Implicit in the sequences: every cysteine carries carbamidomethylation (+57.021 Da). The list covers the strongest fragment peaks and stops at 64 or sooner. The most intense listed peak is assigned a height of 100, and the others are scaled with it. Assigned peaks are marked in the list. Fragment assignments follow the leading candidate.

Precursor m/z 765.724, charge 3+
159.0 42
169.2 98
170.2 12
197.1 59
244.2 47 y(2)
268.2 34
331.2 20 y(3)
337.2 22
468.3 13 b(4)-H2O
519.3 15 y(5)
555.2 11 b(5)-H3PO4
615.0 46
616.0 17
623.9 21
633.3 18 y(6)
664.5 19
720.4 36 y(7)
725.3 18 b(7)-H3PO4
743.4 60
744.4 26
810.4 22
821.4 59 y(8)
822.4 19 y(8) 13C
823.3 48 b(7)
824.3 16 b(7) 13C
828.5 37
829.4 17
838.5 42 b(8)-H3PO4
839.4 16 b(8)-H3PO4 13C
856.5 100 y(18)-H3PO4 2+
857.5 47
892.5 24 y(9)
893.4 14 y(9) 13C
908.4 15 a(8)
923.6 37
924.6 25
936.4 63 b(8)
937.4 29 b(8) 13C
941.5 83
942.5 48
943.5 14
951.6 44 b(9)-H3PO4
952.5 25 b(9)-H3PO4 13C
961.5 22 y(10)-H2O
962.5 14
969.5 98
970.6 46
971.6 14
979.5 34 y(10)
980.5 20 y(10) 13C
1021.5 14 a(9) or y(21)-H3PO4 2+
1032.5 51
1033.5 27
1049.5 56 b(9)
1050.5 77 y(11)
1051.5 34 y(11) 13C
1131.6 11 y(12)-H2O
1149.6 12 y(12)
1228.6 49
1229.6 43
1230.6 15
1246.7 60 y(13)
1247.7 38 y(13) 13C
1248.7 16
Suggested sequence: RNQSS(+79.97)LGLIPVASATSNTSSPK, 60% / RNQS(+79.97)SLGLIPVASATSNTSSPK, 40%
These differ only in where the modification sits.
Organism: Saccharomyces cerevisiae | Measured neutral mass: 2294.150 Da

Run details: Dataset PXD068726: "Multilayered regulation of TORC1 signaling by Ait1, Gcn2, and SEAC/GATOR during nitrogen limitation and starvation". Taxonomy: Saccharomyces cerevisiae. Protease for the digest: trypsin. The mass spectrometer used for acquisition was Orbitrap Fusion Lumos. Low-resolution MS/MS; allow 0.5 m/z on fragment masses.